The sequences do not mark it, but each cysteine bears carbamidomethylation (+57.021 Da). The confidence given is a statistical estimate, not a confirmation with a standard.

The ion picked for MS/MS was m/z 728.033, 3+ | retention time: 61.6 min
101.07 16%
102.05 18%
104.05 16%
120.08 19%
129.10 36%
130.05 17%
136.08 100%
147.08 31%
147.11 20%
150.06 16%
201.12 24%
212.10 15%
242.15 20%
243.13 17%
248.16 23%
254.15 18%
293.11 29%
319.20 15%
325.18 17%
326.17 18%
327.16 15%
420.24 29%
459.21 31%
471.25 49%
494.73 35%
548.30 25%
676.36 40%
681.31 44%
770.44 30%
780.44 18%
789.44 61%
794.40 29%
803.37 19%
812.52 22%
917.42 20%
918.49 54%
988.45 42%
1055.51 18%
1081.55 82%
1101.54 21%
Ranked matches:
  SEKESLENALYELQQTATK | 99%
Chemical formula: C93H152N24O36
Monoisotopic mass: 2181.0801 Da
Explained intensity: 72%
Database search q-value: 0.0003
Measured neutral mass: 2181.077 Da
Residues whose order the peaks leave open: S1-E7
Annotation: 101.07 (immonium Q) | 102.05 (immonium E) | 129.10 (y1-H2O) | 136.08 (immonium Y) | 147.11 (y1) | 201.12 (internal SL) | 242.15 (internal LQ) | 243.13 (internal LE) | 248.16 (y2) | 293.11 (internal YE) | 319.20 (y3) | 327.16 (b3-H2O) | 420.24 (y4) | 459.21 (b8^2) | 471.25 (internal LQQT) | 494.73 (b9^2) | 548.30 (y5) | 676.36 (y6) | 789.44 (y7) | 803.37 (b7) | 917.42 (b8) | 918.49 (y8) | 988.45 (b9) | 1081.55 (y9) | 1101.54 (b10)

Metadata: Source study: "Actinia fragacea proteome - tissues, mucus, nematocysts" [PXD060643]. Species sampled: Actinia fragacea. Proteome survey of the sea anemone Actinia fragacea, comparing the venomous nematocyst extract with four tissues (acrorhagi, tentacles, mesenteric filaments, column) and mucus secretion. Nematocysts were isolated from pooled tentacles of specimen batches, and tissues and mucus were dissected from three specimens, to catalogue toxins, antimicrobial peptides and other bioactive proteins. The sample: extract: SDT buffer protein extract, trypsin digest. For digestion, trypsin was used. Instrument: Q Exactive HF.